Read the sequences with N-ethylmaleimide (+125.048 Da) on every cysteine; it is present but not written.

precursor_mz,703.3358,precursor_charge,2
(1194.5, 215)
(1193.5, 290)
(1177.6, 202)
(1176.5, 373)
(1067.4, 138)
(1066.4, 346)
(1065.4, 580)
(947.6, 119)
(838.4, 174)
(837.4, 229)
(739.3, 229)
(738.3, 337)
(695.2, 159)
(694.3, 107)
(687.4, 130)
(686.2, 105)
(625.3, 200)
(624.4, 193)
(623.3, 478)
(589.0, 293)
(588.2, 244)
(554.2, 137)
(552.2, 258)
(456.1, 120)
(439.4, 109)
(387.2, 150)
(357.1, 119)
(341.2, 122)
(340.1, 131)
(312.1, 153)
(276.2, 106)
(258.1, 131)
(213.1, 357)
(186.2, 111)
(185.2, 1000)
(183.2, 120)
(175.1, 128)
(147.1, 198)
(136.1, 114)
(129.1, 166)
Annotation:
* 129.1 = y1-H2O
* 147.1 = y1
* 185.2 = a2
* 213.1 = b2
* 258.1 = y2-H2O
* 276.2 = y2
* 312.1 = y5++
* 341.2 = b3
* 387.2 = y3-H2O
* 552.2 = b4-NH3 or y4
* 588.2 = y9-H2O++
* 623.3 = y5
* 624.4 = y5 iso1
* 694.3 = p-H2O++
* 738.3 = y6
* 837.4 = y7
* 1065.4 = y8
* 1066.4 = y8 iso1
* 1176.5 = y9-NH3
* 1177.6 = y9-NH3 iso1
* 1193.5 = y9
* 1194.5 = y9 iso1
First choice: LVQCVDAFEEK
P(correct): 0.99
Formula: C62H96N14O21S
Share of listed intensity explained: 70%
Bonds covered: 7 of 10
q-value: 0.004
Stretches of unproven order: L1-V2, A7-E9

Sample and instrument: The study covers Homo sapiens and Mus musculus. The study asks whether disrupting selenocysteine metabolism upstream of GPX4 drives oxidative cell death, measuring protein S-cysteinylation. PSTK-knockout human HT-1080 cells and Txnrd1-knockout mouse Pfa1 cells were treated with or without buthionine sulfoximine to deplete glutathione, in the presence of liproxstatin-1, and cysteinylated, NEM-capped and unmodified cysteines were quantified in the same run. Recorded for this sample: extract: in-gel tryptic digest. For digestion, trypsin was used. How were the spectra acquired? On Orbitrap Fusion Lumos, using HCD. Fragment masses are of low resolution, good to about 0.5 m/z.